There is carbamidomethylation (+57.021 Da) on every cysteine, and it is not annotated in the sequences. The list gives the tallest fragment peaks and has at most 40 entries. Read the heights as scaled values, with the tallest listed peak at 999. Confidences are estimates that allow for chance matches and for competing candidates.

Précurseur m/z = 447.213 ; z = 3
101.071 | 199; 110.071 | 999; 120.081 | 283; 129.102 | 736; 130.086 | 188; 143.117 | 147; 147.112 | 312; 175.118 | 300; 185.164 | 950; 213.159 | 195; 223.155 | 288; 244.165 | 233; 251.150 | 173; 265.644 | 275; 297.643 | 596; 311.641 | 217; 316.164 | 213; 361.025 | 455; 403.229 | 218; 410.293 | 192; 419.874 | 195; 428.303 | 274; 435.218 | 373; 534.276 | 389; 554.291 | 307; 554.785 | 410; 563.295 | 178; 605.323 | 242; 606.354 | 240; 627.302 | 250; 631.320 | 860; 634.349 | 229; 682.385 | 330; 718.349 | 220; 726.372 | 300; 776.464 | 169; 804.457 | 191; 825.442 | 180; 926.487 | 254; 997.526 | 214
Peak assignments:
m/z 110.07: imm(H)
m/z 175.12: y1
m/z 223.16: a2
m/z 251.15: b2
m/z 311.64: b5^2
m/z 316.16: y5^2
m/z 403.23: y3
m/z 631.32: y5
m/z 718.35: y6
Match: HIM[Oxidation]SHSPMVER
Confidence: 99%
Bonds covered: 5 of 10 | Neutral mass: 1338.617 Da

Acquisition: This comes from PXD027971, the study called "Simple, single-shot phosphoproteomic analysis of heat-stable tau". Organisms in this study: Macaca mulatta and Rattus norvegicus. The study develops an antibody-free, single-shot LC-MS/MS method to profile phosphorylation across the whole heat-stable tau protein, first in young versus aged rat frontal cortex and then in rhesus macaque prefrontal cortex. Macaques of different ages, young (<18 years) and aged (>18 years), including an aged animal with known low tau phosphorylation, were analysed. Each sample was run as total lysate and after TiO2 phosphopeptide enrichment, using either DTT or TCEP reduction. Sample conditions: material: dorsolateral prefrontal cortex; time: 15.5 years of age; age group: young; extract: heat-stable fraction, total lysate (unenriched). The enzyme used for digestion was trypsin. Instrument used: Q Exactive.